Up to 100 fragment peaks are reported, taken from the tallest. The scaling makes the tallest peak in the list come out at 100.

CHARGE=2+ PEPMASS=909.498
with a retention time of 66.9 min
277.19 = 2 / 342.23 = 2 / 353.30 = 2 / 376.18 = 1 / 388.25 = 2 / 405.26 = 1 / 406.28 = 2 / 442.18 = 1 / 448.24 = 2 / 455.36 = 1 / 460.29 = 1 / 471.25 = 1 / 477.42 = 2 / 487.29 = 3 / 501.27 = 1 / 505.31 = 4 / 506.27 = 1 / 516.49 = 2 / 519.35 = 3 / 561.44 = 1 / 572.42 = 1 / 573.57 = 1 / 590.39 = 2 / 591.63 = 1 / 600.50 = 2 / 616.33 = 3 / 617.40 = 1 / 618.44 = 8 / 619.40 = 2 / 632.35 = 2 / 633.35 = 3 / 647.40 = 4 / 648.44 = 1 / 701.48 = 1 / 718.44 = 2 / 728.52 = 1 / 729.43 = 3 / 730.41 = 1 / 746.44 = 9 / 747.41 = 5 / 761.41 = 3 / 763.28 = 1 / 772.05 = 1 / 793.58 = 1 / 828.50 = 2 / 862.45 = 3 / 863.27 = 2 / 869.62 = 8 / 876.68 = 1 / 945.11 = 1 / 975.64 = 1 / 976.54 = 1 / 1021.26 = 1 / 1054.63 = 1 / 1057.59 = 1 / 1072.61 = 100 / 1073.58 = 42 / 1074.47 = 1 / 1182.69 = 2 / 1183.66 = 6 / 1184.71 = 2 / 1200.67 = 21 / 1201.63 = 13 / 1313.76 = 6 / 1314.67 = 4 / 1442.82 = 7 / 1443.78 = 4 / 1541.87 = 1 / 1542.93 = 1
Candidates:
  YLVELQPLTEAITEAK (99%)
PTMs: none
Elemental formula: C83H136N18O27
Theoretical neutral mass: 1816.9822 Da
Intensity explained: 78%
From protein: Nuclear segregation protein (TCDM_00418, V5BS50)
Residues: 168-183
Organism: Trypanosoma cruzi
Stretches of unproven order: Y1-L2, P7-L8, A11-I12, T13-K16
Assignments:
277.19 b2
448.24 y4
477.42 a4
487.29 b4-H2O
505.31 b4
506.27 b4+i
590.39 a5
618.44 b5
619.40 b5+i
632.35 y6
729.43 b6-NH3
730.41 b6-NH3+i
746.44 b6
747.41 b6+i
761.41 y7
862.45 y8
863.27 y8+i
1072.61 y10
1073.58 y10+i
1183.66 y11-NH3
1184.71 y11-NH3+i
1200.67 y11
1201.63 y11+i
1313.76 y12
1314.67 y12+i
1442.82 y13
1443.78 y13+i

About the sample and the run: The sample derives from Trypanosoma cruzi Dm28c. Conditions of this sample: strain: Dm28c; genotype: wild type. Digested with trypsin. Mass spectrometer used: LTQ Orbitrap XL ETD. Expect fragment mass errors of up to 0.5 m/z.